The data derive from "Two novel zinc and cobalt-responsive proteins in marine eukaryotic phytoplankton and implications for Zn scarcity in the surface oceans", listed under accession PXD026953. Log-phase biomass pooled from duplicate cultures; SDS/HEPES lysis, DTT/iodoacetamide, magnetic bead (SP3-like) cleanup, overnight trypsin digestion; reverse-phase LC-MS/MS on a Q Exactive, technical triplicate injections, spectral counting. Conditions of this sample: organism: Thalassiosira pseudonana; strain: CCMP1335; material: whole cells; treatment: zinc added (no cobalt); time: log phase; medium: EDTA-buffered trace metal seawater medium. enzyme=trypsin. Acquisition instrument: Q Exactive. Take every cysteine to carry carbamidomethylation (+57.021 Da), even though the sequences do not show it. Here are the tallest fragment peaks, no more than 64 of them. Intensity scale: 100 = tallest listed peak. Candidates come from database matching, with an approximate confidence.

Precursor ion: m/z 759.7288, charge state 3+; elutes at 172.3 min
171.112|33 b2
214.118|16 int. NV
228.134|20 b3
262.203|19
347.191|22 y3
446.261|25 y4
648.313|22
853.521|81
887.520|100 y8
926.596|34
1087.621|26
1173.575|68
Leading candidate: AVGSSQNVSM(ox)VNTVLNTIVAEK (prob. 90%)
PTMs: oxidation on M10
Precursor mass error: -1.6 ppm
Share of listed intensity explained: 46%
Cleavages seen: 5 of 21
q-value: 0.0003
Precursor neutral mass: 2276.165 Da
Residues the ladder does not order: A1-V2, S4-V14, L15-I18, A20-K22